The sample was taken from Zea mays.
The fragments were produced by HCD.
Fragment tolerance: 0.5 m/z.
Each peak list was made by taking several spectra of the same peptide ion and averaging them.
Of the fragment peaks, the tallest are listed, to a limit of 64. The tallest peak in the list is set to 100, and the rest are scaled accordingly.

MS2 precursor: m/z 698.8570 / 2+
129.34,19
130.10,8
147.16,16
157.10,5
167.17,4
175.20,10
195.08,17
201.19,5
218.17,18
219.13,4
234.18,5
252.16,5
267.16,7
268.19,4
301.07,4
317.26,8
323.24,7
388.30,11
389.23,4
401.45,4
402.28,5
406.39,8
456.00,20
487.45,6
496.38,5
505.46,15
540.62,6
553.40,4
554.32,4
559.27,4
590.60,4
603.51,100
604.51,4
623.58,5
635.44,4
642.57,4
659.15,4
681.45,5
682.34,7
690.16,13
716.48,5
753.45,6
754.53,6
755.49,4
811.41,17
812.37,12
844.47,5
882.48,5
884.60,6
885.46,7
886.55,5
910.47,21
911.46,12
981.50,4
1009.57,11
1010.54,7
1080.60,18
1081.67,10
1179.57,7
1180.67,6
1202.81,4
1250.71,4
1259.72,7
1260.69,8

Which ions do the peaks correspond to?
147.16	y1+ +K
218.17	y2+ +A
317.26	y3+ +V
388.30	y4+ +A
844.47	y8+
1202.81	y12+
1259.72	y13+ +G
195.08	b2+ +HG
252.16	b3+ +G
323.24	b4+ +A
553.40	b6+ +TE
682.34	b7+ +E
811.41	b8+ +E
910.47	b9+ +V
456.00	b9++
1009.57	b10+ +V
505.46	b10++
1080.60	b11+ +A
1179.57	b12+ +V
1250.71	b13+ +A
201.19	y2-NH3+
234.18	b3-H2O+
167.17	a2+
882.48	a9+
981.50	a10+
406.39	b8++ or b5-H2O+
690.16	parent-H2O++
389.23	y4+ M+1
911.46	b9+ M+1
1010.54	b10+ M+1
1081.67	b11+ M+1
1180.67	b12+ M+1

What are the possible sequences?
{"HGGATEEEVVAVAK": 0.99}

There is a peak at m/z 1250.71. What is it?
mz=1250.71; ion=b13+; description=the first 13 residues (HGGATEEEVVAVA), charge 1+

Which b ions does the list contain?
b2, b3, b4, b6, b7, b8, b9, b10, b11, b12 and b13.